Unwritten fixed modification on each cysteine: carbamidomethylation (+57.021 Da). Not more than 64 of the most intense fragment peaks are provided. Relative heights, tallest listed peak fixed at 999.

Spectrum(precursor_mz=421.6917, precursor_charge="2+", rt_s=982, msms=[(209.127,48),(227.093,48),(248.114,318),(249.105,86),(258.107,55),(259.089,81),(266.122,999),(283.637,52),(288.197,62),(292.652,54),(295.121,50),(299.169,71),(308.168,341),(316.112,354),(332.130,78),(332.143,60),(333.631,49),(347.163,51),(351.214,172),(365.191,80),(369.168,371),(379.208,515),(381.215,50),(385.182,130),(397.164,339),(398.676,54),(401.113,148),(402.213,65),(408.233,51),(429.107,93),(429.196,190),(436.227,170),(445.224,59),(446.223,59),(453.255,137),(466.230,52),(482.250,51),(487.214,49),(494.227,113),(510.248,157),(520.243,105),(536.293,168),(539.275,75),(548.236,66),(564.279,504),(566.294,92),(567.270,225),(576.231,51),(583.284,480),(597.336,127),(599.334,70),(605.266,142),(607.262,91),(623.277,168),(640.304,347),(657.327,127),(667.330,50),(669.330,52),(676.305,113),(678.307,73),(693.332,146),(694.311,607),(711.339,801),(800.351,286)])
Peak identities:
| m/z | ion |
|---|---|
| 446.223 | y(4) |
| 583.284 | y(5) |
| 640.304 | y(6) |
| 711.339 | y(7) |
| 397.164 | b(4) |
| 510.248 | b(5) |
| 567.270 | b(6) |
| 258.107 | y(2)-H2O |
| 259.089 | y(2)-NH3 |
| 316.112 | y(3)-NH3 |
| 429.196 | y(4)-NH3 |
| 623.277 | y(6)-NH3 |
| 693.332 | y(7)-H2O |
| 694.311 | y(7)-NH3 |
| 678.307 | b(7)-NH3 |
| 369.168 | a(4) |
| 482.250 | a(5) |
| 539.275 | a(6) |
| 266.122 | int(AGH) |
| 299.169 | int(LGQ) |
| 308.168 | int(GHL) |
| 365.191 | int(GHLG) |
| 379.208 | int(AGHL) |
| 436.227 | int(HLGQ) |
ID: MAGHLGQE
Assignment confidence: confident
Mods: none; Formula: C34H55N11O12S; Theoretical neutral mass: 841.3752 Da; Precursor error: -7.6 ppm; Intensity explained: 62%; Bond coverage: 6 of 7; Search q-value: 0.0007; From protein: Large ribosomal subunit protein uL3 (rplC, Q9A8V3); Position in protein: 167-174; Organism: Caulobacter vibrioides; Order not shown by the fragments: Q7-E8

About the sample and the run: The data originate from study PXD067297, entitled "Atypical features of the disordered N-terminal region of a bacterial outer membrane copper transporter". Sample species: Caulobacter vibrioides NA1000. Recorded for this sample: strain: NA1000; medium: PYE. Peptides were generated by digestion with trypsin. Acquisition was done on timsTOF Pro.